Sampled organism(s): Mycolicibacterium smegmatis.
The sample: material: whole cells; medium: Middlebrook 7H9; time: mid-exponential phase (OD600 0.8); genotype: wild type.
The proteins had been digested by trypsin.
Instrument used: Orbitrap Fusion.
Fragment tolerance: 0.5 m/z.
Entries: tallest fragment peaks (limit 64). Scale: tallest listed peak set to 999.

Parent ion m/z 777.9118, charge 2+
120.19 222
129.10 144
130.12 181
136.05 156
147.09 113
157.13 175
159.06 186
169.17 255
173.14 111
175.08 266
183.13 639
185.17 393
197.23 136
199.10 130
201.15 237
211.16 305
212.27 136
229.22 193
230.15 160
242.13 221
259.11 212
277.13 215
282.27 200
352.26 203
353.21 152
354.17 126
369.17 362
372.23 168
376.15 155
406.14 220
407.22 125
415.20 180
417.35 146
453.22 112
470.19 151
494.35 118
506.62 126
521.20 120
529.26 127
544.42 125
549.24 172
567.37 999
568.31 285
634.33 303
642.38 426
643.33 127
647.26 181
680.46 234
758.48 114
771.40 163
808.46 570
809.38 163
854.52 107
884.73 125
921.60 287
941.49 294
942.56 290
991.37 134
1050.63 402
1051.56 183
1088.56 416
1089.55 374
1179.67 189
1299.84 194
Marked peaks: y1 +R 175.08, y3 +PP 369.17, y4 +T 470.19, y5 +P 567.37, y6 +I 680.46, y7 +Q 808.46, y8 +I 921.60, y9 +E 1050.63, y10 +E 1179.67, b2 +LD 229.22, b3 +F 376.15, b5 +EE 634.33, y1-H2O 157.13, y3-NH3 352.26, b2-H2O 211.16, a2 201.15, Imm-F 120.19, y5 iso1 568.31, y7 iso1 809.38, y9 iso1 1051.56
Assignment: LDFEEIQIPTPPR (very strong, 99%)
PTMs: none | Precursor mass error: +0.1 ppm | Intensity explained: 41% | Taxon: Mycolicibacterium smegmatis | Residues the ladder does not order: L1-D2